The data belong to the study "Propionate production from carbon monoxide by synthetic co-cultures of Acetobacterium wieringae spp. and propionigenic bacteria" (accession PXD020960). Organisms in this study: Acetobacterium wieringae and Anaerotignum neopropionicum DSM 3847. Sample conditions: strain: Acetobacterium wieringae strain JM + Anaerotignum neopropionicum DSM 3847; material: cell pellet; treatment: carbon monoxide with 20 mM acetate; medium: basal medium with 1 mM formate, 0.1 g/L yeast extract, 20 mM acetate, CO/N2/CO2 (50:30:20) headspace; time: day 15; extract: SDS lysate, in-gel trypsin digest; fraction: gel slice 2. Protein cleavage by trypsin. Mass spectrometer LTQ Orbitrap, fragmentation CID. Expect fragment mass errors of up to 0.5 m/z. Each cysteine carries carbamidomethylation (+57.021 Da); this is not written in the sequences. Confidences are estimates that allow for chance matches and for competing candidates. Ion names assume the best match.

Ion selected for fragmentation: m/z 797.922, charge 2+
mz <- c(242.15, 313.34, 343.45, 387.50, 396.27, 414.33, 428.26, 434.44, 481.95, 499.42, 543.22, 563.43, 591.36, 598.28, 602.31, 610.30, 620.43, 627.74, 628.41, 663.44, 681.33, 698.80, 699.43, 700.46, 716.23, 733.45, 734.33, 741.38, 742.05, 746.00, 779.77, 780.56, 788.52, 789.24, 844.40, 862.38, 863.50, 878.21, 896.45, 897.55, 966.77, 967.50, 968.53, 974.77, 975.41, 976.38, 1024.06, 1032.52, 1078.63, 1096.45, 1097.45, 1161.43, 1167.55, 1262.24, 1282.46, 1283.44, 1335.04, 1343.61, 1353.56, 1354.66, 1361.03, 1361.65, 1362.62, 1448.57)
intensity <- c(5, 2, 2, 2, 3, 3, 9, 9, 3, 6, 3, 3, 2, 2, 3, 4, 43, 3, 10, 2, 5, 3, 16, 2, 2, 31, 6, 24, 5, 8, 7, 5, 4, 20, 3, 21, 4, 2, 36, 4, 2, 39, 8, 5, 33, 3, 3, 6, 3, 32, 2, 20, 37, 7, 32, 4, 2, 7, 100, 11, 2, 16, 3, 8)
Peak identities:
y13: 1353.56
y6: 620.43
y9: 967.50
y11: 1167.55
y8: 896.45
b9: 975.41
y10: 1096.45
y12: 1282.46
y7: 733.45
y14 2+: 741.38
b8: 862.38
b11: 1161.43
b13: 1361.65
b7: 699.43
y13 isotope: 1354.66
b6: 628.41
b4: 428.26
y4: 434.44
y9 isotope: 968.53
b14: 1448.57
b13-H2O: 1343.61
b10: 1032.52
b5: 499.42
y7 isotope: 734.33
b7-H2O: 681.33
b2: 242.15
y8 isotope: 897.55
b6-H2O: 610.30
y12 isotope: 1283.44
b8 isotope: 863.50
y10-H2O: 1078.63
b8-H2O: 844.40
y5: 563.43
y6-H2O: 602.31
b9 isotope: 976.38
b13 isotope: 1362.62
b3: 313.34
y10 isotope: 1097.45
b7 isotope: 700.46
Plausible peptides:
1. LKADAEAYLGETVSK [99%]
PTMs: none
Formula: C70H115N17O25
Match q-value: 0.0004
Measured neutral mass: 1593.829 Da